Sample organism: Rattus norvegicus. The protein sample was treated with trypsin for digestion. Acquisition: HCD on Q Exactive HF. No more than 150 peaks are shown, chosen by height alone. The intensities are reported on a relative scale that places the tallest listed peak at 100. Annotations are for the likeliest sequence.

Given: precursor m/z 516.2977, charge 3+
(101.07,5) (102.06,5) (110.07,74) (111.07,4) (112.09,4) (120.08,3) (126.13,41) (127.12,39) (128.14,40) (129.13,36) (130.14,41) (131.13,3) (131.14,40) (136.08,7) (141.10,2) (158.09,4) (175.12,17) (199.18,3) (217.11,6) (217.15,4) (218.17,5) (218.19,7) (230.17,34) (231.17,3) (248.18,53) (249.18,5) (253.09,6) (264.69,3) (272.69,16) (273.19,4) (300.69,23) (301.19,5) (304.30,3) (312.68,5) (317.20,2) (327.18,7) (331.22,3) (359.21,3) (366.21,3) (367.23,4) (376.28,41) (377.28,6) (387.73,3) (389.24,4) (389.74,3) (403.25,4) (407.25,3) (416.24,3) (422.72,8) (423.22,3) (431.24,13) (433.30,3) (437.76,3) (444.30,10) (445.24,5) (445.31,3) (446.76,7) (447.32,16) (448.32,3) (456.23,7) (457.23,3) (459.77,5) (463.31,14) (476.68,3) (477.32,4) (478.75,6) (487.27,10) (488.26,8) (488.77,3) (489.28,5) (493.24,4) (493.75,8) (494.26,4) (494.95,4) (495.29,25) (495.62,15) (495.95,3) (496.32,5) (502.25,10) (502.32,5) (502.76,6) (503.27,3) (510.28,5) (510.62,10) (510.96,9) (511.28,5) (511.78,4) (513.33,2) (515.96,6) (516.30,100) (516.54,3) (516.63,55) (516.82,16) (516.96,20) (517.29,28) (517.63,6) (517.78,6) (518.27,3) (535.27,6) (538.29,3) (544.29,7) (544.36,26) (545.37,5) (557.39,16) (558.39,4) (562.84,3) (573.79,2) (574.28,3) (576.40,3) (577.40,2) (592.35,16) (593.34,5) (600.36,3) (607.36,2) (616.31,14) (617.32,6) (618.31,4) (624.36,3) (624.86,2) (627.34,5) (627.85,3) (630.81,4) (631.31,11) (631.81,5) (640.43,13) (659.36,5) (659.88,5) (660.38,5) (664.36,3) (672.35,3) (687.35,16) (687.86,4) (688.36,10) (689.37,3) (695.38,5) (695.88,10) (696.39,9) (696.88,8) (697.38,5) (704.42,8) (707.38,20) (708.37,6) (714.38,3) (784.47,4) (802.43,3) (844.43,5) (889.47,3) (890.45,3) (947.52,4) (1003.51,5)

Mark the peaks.
376.28 is y1; 130.14 is tag reporter; 126.13 is tag reporter; 131.14 is tag reporter; 128.14 is tag reporter; 127.12 is tag reporter; 129.13 is tag reporter; 230.17 is whole tag; 544.36 is y3; 300.69 is b3²⁺; 272.69 is y3²⁺; 447.32 is y2; 510.62 is precursor-NH3³⁺; 510.96 is precursor-NH3³⁺ M+1; 493.75 is b7-NH3²⁺; 377.28 is y1 M+1; 301.19 is b3²⁺ M+1; 545.37 is y3 M+1; 1003.51 is b7; 445.24 is b6²⁺; 494.26 is b7-NH3²⁺ M+1; 273.19 is y3²⁺ M+1; 112.09 is imm R-NH3; 947.52 is y7; 889.47 is b6; 714.38 is b4-NH3; 231.17 is whole tag M+1; 600.36 is b3; 448.32 is y2 M+1; 366.21 is b4²⁺; 802.43 is b5

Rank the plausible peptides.
[+229.1629]-RVDMASNPAK[+229.1629]
Chance of being right: 99%

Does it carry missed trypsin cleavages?
Total missed: 1 (after R1).

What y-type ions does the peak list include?
y1, y2, y3 and y7.

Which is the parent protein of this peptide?
Tenascin (Tnc, A0A8I6ARC1), residues 877 to 886; number of other genes with the same peptide: 1.

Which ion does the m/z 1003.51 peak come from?
m/z 1003.51 is labelled b7, which refers to the first 7 residues (RVDMASN), charge 1+.